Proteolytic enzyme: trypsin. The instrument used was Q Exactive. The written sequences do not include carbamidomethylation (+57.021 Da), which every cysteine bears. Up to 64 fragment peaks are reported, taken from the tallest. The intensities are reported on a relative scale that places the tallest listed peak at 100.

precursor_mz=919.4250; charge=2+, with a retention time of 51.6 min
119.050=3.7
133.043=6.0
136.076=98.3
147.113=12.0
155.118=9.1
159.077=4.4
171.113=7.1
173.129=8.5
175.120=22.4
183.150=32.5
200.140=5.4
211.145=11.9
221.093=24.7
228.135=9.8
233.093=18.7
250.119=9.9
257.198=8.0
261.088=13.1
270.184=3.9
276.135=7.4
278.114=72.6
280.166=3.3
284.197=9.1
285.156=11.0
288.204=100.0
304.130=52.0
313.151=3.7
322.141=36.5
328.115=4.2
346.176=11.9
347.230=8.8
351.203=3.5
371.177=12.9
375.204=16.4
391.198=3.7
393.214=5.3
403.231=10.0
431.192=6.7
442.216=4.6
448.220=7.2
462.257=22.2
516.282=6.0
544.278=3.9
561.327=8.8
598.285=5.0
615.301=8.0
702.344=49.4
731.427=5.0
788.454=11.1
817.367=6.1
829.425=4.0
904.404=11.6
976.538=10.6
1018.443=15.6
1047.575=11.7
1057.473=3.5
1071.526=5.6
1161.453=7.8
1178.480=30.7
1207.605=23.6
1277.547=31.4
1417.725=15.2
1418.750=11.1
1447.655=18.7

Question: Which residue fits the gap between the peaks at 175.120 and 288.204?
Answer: They sit 113.084 apart, and that matches leucine or isoleucine (L/I) (residue mass 113.084).

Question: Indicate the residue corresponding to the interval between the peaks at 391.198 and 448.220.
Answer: The spacing of 57.022 matches glycine (G), whose residue mass is 57.021.

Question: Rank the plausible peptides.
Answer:
1. YNIGLVCNSDSPDDLR, secure

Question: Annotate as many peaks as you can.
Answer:
133.04	imm. C(cam)
136.08	imm. Y
171.11	int. IG
175.12	y1
200.14	int. NI-CO
228.14	int. NI
250.12	a2
261.09	b2-NH3
270.18	int. GLV
278.11	b2
284.20	int. IGL
285.16	int. NIG
288.20	y2
328.12	int. PDD
391.20	b3
403.23	y3
431.19	b4-NH3
448.22	b4
544.28	b5-NH3
598.29	y5-NH3
702.34	y6
817.37	y7
904.40	y8
1018.44	y9
1161.45	y10-NH3
1178.48	y10
1277.55	y11
1447.66	y13

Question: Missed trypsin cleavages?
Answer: No.

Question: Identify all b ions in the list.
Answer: b2, b3 and b4.

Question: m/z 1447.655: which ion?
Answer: The signal at m/z 1447.655 corresponds to y13, namely the last 13 residues (GLVCNSDSPDDLR), charge 1+.

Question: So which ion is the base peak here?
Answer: m/z 288.204: y2, the last 2 residues (LR), charge 1+.